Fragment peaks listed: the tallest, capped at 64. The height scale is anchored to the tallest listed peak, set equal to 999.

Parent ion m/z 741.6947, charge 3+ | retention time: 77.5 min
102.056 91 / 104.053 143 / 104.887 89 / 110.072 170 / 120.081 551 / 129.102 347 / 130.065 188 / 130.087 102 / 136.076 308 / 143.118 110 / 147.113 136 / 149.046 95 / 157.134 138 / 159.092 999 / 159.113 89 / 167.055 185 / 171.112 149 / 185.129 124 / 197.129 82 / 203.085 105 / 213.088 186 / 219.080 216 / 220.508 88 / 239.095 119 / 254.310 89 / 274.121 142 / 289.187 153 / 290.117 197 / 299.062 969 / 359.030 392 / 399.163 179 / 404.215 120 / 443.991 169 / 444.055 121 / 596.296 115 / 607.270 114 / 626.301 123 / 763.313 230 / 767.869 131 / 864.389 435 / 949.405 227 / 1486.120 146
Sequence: M[Oxidation]AAFNPDWIIALGGGSAMDAAK
Probability correct: 0.90
Mods: oxidation on M1 | Elemental formula: C98H151N25O30S2 | Calculated mass: 2222.0500 Da | Mass error: +5.5 ppm | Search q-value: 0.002 | Stretches of unproven order: M1-A2, F4-D7, W8-L12, G13-M18
Peak assignments:
102.056 91 = unassigned / 104.053 143 = imm M / 104.887 89 = unassigned / 110.072 170 = unassigned / 120.081 551 = imm F / 129.102 347 = y1-18 / 130.065 188 = unassigned / 130.087 102 = y1-17 / 136.076 308 = unassigned / 143.118 110 = unassigned / 147.113 136 = y1 / 149.046 95 = unassigned / 157.134 138 = unassigned / 159.092 999 = imm W / 159.113 89 = unassigned / 167.055 185 = unassigned / 171.112 149 = unassigned / 185.129 124 = unassigned / 197.129 82 = unassigned / 203.085 105 = unassigned / 213.088 186 = unassigned / 219.080 216 = b2 / 220.508 88 = unassigned / 239.095 119 = unassigned / 254.310 89 = unassigned / 274.121 142 = unassigned / 289.187 153 = y3 / 290.117 197 = b3 / 299.062 969 = unassigned / 359.030 392 = unassigned / 399.163 179 = unassigned / 404.215 120 = y4 / 443.991 169 = unassigned / 444.055 121 = unassigned / 596.296 115 = unassigned / 607.270 114 = unassigned / 626.301 123 = unassigned / 763.313 230 = b7 / 767.869 131 = unassigned / 864.389 435 = y10 / 949.405 227 = unassigned / 1486.120 146 = unassigned

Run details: Recorded for this sample: material: cell pellet. The enzyme used for digestion was trypsin. The instrument was Q Exactive.